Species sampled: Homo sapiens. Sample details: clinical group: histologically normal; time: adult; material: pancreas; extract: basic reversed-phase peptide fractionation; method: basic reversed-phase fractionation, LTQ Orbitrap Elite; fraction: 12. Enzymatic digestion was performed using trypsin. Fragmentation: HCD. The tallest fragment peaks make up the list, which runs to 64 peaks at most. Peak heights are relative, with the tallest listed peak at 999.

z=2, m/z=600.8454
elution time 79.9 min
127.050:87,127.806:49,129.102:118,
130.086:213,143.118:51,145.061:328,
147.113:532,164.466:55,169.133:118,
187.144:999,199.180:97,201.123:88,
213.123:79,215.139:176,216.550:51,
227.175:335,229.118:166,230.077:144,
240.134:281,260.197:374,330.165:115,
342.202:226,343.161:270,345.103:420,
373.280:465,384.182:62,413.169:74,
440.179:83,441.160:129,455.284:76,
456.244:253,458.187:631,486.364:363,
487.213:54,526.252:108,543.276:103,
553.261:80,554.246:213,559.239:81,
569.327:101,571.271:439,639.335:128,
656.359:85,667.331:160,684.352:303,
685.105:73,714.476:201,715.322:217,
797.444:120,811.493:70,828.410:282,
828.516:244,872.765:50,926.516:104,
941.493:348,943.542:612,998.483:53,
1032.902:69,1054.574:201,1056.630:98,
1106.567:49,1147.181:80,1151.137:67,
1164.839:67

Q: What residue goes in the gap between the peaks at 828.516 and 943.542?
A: A residue mass of 115.027, that of aspartate (D), matches the observed gap of 115.026.

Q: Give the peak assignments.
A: [(147.113, "y1"), (260.197, "y2"), (373.280, "y3"), (486.364, "y4"), (714.476, "y6"), (828.516, "y7"), (943.542, "y8"), (1056.630, "y9"), (145.061, "b1"), (487.213, "b4"), (715.322, "b6"), (828.410, "b7"), (941.493, "b8"), (1054.574, "b9"), (129.102, "y1-H2O"), (130.086, "y1-NH3"), (811.493, "y7-NH3"), (926.516, "y8-NH3"), (240.134, "b2-H2O"), (199.180, "internal IL-CO"), (201.123, "internal LD-CO"), (227.175, "internal IL"), (229.118, "internal LD"), (230.077, "internal DN"), (342.202, "internal DIL"), (343.161, "internal LDN"), (345.103, "internal DND"), (455.284, "internal DILL"), (456.244, "internal NDIL"), (458.187, "internal LDND")]

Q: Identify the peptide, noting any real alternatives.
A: [Carbamyl]-TLDNDILLIK 99%

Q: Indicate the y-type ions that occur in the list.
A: y1, y2, y3, y4, y6, y7, y8 and y9.

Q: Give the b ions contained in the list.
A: b1, b4, b6, b7, b8 and b9.